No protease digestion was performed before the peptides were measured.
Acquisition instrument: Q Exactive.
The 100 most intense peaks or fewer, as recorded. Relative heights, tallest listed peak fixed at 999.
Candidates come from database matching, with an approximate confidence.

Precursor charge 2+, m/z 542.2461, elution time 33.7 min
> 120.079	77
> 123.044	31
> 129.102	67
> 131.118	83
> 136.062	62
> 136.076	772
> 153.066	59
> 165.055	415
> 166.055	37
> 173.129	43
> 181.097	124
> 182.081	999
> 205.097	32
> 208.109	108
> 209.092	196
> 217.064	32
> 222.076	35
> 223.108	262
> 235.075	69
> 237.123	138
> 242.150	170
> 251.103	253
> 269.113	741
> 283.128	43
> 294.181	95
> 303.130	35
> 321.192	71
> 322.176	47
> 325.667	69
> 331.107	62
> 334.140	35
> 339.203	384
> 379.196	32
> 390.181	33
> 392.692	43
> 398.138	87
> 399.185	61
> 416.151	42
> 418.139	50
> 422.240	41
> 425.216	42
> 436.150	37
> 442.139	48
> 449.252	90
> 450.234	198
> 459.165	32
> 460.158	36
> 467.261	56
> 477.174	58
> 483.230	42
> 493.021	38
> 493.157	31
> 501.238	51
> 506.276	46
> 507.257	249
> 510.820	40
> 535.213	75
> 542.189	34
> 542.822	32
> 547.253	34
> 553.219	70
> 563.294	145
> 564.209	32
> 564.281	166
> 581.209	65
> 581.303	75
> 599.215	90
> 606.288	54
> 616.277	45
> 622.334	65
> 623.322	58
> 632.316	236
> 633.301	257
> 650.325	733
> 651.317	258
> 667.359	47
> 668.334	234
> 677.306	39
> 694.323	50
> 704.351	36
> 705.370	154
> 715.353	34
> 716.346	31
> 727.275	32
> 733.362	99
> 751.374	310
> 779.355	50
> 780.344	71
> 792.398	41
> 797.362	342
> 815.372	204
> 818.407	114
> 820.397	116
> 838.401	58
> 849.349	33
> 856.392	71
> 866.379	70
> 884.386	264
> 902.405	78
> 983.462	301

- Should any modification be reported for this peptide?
  Affirmative: oxidation on M8.

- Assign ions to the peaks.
  182.081 y1, 136.076 immonium Y, 269.113 y2, 650.325 b7-H2O, 339.203 b3, 797.362 b8-H2O, 751.374 b8-CH4SO, 884.386 b9-H2O, 651.317 b7-NH3, 251.103 y2-H2O, 507.257 b5-NH3, 668.334 b7, 815.372 b8, 450.234 b4-NH3, 209.092 b2-NH3, 242.150 internal-LQ, 564.281 b6-NH3, 563.294 b6-H2O, 208.109 b2-H2O, 599.215 y6-H2O, 449.252 b4-H2O, 398.138 y3-H2O, 902.405 b9, 581.303 b6, 321.192 b3-H2O, 235.075 internal-SM(ox), 838.401 b9-CH4SO, 467.261 b4, 322.176 b3-NH3, 506.276 b5-H2O, 416.151 y3, 217.064 internal-SM(ox)-H2O, 727.275 y7-H2O

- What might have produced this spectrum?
  QPLQGGSM(ox)SY (confident, 99%)